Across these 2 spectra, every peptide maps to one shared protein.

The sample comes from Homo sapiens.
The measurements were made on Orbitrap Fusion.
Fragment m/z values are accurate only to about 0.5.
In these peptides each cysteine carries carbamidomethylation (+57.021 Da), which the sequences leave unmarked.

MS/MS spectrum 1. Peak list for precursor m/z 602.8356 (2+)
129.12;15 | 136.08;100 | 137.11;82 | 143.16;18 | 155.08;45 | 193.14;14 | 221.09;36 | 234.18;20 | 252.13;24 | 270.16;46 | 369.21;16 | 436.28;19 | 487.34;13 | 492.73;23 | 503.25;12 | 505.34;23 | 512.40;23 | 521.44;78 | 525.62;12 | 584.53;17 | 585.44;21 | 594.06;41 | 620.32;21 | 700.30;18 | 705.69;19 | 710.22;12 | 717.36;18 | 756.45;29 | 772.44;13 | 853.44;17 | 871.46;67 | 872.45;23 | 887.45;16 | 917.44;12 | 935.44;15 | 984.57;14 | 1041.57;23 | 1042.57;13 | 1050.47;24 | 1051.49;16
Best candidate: YGIDK(+8)DK(+8)VDK(+8) (0.99)
Interpreted peaks:
y1	155.08
a2	193.14
b2	221.09
y2-H2O	252.13
y2	270.16
y3	369.21
y7++	436.28
y4-H2O	487.34
y8++	492.73
y4	505.34
y9-H2O++	512.40
y9++	521.44
b5	585.44
precursor-H2O++	594.06
y5	620.32
b6	700.30
y6	756.45
y7-H2O	853.44
y7	871.46
y7 M+1	872.45
b8-H2O	917.44
b8	935.44
y8	984.57
y9	1041.57
y9 M+1	1042.57
b9	1050.47
b9 M+1	1051.49

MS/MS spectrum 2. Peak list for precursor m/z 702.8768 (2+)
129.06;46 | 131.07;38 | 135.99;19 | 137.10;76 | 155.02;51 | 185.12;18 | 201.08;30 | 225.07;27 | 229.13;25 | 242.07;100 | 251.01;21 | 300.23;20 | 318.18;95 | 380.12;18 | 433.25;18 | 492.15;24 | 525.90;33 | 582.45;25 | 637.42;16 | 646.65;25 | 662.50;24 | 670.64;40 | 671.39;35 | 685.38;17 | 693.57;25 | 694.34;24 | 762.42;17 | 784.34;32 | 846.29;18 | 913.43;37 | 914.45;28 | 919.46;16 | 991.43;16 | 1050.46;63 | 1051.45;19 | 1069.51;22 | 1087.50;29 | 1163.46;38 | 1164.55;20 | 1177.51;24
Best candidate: LQLHESQK(+8)DYK(+8) (0.99)
Interpreted peaks:
immonium Y	135.99
y1-H2O	137.10
y1	155.02
b2-NH3	225.07
b2	242.07
y2	318.18
y3	433.25
b4	492.15
y8++	525.90
y9++	582.45
y10-H2O++	637.42
y6	784.34
y7	913.43
y8	1050.46
y8 M+1	1051.45
b9-H2O	1069.51
b9	1087.50
y9	1163.46
y9 M+1	1164.55

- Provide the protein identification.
  Src substrate cortactin (CTTN, Q14247).

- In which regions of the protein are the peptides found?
  YGIDKDKVDK (199-208), LQLHESQKDYK (256-266).

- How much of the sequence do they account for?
  21 out of 550 residues (4%).